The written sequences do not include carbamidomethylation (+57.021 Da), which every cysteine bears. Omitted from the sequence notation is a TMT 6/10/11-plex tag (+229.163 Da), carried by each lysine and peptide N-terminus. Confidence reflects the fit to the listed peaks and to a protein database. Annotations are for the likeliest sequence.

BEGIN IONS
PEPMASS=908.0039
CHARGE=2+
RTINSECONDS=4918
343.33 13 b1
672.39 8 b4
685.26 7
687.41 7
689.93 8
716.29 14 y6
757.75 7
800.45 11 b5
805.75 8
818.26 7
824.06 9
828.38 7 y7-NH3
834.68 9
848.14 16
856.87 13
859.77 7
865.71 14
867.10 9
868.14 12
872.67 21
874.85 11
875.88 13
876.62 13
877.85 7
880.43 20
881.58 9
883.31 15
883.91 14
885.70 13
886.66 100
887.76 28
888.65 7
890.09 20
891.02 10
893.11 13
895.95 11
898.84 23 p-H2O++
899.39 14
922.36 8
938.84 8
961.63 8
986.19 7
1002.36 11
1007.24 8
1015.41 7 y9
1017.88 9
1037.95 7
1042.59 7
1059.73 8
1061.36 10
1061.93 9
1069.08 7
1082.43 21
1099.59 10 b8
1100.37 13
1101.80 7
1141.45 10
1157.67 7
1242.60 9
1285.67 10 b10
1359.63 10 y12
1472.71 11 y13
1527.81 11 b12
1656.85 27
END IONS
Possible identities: {"LLSEQLGEGEIELR": "fairly high"}
Chemical formula: C76[13C]4H136N19[15N]O27
Calculated monoisotopic mass: 1813.9988 Da
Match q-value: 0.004
Protein: Probable ketoamine kinase YniA (yniA, P58065)
Taxon: Escherichia coli
Order not shown by the fragments: S3-E4, L6-E8, G9-E10, I11-E12, L13-R14

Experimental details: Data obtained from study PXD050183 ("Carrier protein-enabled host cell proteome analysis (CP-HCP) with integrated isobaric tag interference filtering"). Source organism: Escherichia coli. Proteolysis was carried out with trypsin. Fragment spectra were generated by CID and measured on Orbitrap Fusion. Expect fragment mass errors of up to 0.5 m/z.